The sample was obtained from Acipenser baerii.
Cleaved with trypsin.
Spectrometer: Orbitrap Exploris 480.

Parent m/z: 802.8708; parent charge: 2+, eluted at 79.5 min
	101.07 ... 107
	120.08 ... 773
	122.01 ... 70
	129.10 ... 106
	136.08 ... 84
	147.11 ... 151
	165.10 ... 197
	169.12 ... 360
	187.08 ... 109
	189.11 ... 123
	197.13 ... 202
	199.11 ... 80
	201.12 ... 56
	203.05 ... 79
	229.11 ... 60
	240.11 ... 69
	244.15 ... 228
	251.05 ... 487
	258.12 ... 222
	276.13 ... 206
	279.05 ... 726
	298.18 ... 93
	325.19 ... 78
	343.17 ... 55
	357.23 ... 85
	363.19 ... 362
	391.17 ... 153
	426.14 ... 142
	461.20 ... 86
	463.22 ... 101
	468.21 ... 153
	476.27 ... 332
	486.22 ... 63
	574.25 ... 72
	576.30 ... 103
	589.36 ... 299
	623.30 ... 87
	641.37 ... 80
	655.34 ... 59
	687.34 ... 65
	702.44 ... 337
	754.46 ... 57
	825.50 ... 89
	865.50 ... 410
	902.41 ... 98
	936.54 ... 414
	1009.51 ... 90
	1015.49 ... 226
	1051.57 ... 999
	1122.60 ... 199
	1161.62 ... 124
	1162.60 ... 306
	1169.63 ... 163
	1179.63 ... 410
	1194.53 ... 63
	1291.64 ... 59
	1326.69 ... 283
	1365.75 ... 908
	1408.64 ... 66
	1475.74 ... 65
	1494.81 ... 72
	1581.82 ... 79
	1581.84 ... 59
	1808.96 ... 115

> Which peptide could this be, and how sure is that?
C(mmts)EFQDAYLLLSEK
Certainty: confident, 99%

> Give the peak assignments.
101.07 imm. Q | 120.08 imm. F | 122.01 a1 | 136.08 imm. Y | 201.12 internal LS | 251.05 a2 | 279.05 b2 | 363.19 y3 | 463.22 internal DAYL | 476.27 y4 | 589.36 y5 | 655.34 y11-NH3++ | 702.44 y6 | 865.50 y7 | 936.54 y8 | 1051.57 y9 | 1161.62 y10-H2O | 1162.60 y10-NH3 | 1179.63 y10 | 1326.69 y11